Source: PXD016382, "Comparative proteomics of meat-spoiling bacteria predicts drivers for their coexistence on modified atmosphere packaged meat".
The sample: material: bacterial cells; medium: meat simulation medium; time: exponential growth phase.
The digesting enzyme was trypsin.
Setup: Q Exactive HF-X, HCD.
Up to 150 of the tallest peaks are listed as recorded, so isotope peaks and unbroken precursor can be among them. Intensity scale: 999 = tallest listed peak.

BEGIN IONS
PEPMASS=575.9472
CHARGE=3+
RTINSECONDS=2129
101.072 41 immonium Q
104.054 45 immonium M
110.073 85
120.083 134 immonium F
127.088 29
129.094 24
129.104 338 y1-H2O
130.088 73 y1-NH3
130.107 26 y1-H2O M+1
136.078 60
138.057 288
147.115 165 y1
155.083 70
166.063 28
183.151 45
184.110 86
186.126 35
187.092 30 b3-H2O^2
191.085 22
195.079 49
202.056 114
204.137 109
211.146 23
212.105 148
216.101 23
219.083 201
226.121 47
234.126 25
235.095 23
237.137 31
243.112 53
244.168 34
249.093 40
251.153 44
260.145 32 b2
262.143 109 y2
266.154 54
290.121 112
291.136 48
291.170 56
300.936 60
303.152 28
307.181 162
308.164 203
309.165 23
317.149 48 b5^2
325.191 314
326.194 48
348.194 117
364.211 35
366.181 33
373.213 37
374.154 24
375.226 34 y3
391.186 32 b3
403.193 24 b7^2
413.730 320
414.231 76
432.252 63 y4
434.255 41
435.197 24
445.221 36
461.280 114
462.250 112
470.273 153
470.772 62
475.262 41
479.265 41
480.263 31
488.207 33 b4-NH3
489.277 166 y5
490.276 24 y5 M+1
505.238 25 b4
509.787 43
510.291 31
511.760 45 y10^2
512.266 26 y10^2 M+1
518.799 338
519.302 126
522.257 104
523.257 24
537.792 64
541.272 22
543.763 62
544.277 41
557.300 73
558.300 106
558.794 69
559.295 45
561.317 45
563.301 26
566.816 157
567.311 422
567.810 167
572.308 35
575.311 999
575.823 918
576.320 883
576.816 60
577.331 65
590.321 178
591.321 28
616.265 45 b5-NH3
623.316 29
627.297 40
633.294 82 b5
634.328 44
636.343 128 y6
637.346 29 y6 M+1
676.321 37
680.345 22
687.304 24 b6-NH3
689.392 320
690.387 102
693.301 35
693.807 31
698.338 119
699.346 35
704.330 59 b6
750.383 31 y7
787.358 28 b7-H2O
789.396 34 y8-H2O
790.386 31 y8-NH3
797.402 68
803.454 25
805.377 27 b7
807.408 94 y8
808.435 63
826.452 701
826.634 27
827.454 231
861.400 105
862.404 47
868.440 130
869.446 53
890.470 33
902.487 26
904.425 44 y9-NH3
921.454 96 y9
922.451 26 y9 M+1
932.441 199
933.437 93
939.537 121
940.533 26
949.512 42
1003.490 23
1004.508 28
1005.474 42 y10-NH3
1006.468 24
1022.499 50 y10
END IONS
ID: KMMNQATNGNFGGIDK
Certainty: 99%
Molecular formula: C71H116N22O24S2
Monoisotopic mass: 1724.7974 Da
Bond coverage: 14 of 15
Looks chimeric with: NPIHVEIGSGK (2+, m/z 575.82): y2 at 204.137, b2 at 212.105, y3 at 291.170, b3 at 325.191, y4 at 348.194, y5 at 461.280, b4 at 462.250, b5 at 561.317, y6 at 590.321, y7 at 689.392, b7 at 803.454, y8 at 826.452, y9 at 939.537